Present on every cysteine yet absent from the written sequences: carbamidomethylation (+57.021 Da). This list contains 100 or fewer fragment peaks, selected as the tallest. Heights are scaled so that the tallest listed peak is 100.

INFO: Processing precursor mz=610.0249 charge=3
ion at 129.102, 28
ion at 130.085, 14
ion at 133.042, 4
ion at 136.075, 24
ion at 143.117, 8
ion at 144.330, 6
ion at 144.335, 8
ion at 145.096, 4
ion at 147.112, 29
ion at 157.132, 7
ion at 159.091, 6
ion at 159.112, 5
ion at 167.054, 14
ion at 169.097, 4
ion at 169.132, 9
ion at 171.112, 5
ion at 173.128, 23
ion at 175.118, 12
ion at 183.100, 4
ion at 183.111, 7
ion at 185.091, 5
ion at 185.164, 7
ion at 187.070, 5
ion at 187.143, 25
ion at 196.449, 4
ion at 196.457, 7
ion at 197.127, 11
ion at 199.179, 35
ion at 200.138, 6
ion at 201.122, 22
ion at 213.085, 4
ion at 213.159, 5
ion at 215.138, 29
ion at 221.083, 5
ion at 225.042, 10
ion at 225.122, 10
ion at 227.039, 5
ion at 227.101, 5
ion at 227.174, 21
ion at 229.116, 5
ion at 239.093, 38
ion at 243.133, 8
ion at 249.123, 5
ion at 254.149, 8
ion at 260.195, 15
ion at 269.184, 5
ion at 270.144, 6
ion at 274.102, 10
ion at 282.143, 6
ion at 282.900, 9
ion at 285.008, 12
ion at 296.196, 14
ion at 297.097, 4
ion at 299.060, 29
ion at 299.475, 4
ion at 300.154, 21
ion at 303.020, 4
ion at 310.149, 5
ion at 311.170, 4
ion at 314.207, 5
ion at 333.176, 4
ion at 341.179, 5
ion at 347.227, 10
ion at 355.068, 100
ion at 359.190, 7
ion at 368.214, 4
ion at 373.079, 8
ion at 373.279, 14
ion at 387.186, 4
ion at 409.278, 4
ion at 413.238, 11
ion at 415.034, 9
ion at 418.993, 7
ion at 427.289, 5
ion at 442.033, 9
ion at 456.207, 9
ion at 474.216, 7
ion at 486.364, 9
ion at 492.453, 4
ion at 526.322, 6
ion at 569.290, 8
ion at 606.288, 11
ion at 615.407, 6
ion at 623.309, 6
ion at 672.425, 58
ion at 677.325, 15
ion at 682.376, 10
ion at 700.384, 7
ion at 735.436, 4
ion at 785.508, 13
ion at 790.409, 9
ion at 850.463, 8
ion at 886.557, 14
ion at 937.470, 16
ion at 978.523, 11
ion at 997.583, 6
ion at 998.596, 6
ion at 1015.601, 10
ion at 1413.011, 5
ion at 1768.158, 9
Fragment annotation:
147.112 → y1 +K
260.195 → y2 +L
373.279 → y3 +L
187.143 → y3++
486.364 → y4 +I
615.407 → y5 +E
672.425 → y6 +G
785.508 → y7 +I
886.557 → y8 +T
1015.601 → y9 +E
227.174 → b2 +IL
314.207 → b3 +S
427.289 → b4 +I
700.384 → b7 +SAD
129.102 → y1-H2O
130.085 → y1-NH3
997.583 → y9-H2O
296.196 → b3-H2O
409.278 → b4-H2O
682.376 → b7-H2O
199.179 → a2
274.102 → int. SAD
300.154 → int. ADI
359.190 → int. SISA
387.186 → int. ISAD
413.238 → int. IGEI
Possible sequences:
1. ILSISADIETIGEILLK (confidence 99%)
Share of listed intensity explained: 35%; Bond coverage: 13 of 16; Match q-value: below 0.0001; Protein match: Heterogeneous nuclear ribonucleoprotein K (HNRNPK, A0A671V346); Residues: 87-103; Species: Sparus aurata; Neutral mass: 1827.053 Da; Stretches of unproven order: S5-D7

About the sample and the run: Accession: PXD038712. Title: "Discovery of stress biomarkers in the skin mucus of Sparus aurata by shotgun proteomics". Sample: Sparus aurata. Sample details: material: skin mucus; treatment: repeated net-handling. The proteins had been digested by trypsin. Tandem mass spectra were obtained on Q Exactive.